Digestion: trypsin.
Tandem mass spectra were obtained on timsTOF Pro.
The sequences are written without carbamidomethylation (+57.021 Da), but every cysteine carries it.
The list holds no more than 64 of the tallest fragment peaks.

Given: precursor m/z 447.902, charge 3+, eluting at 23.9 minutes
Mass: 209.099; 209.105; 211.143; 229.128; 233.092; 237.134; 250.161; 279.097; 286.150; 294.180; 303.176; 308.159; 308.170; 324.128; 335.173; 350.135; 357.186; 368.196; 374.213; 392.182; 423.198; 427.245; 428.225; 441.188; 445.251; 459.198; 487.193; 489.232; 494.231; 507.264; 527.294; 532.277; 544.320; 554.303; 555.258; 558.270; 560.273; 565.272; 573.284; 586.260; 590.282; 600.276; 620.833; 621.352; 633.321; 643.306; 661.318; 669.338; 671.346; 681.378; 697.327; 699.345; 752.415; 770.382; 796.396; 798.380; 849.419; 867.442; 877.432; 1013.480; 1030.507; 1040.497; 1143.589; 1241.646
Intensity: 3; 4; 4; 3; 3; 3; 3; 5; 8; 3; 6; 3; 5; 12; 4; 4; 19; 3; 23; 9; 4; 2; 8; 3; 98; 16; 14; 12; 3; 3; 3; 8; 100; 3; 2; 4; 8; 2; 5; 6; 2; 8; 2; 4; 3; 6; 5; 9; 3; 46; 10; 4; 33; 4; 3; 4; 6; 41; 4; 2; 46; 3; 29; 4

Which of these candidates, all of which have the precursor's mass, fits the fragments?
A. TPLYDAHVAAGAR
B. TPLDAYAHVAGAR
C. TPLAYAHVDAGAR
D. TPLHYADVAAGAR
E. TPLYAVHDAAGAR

The answer is TPLYDAHVAAGAR, option A. In terms of matched b and y ions, the counts are 12 for A, 7 for B, 7 for C, 8 for D and 10 for E.

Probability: 99%
What each peak is:
211.143	int. PL
229.128	y2-NH3
237.134	int. HV
279.097	int. YD
286.150	y3-NH3
294.180	b3-H2O
303.176	y3
308.170	int. AHV
324.128	int. DAH
350.135	int. YDA
357.186	y4-NH3
368.196	y8-NH3 2+
374.213	y4
392.182	int. LYD
423.198	int. DAHV
428.225	y5-NH3
445.251	y5
487.193	int. YDAH
489.232	int. PLYD
527.294	y6-NH3
544.320	y6
560.273	int. PLYDA
590.282	b5
633.321	a6
643.306	b6-H2O
661.318	b6
671.346	parent 2+
681.378	y7
697.327	int. PLYDAH
752.415	y8
770.382	a7
798.380	b7
867.442	y9
1013.480	y10-NH3
1030.507	y10
1143.589	y11